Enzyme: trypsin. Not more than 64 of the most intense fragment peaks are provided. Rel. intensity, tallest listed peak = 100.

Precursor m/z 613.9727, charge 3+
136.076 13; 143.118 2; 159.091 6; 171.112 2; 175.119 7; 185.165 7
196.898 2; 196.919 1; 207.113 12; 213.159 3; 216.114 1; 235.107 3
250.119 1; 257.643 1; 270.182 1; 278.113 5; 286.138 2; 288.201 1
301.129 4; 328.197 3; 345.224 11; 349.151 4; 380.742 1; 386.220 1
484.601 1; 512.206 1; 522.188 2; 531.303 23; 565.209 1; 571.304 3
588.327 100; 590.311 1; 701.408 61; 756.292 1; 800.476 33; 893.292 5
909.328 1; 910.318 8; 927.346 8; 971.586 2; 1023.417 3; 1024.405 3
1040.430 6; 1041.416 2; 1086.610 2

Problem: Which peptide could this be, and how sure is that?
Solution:
- AYNYNEDGIVLGWGLR | very strong

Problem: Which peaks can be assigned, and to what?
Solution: 136.076 imm(Y), 143.118 internal GI-CO, 159.091 imm(W), 171.112 internal GI, 175.119 y1, 185.165 internal IV-CO, 207.113 a2, 213.159 internal IV, 235.107 b2, 250.119 internal YN-CO, 257.643 y4-NH3++, 270.182 internal GIV, 278.113 internal YN, 286.138 internal DGI, 288.201 y2, 301.129 internal GWG, 328.197 y3-NH3, 345.224 y3, 349.151 b3, 531.303 y4, 588.327 y5, 701.408 y6, 800.476 y7, 909.328 b8-H2O, 910.318 b8-NH3, 927.346 b8, 1040.430 b9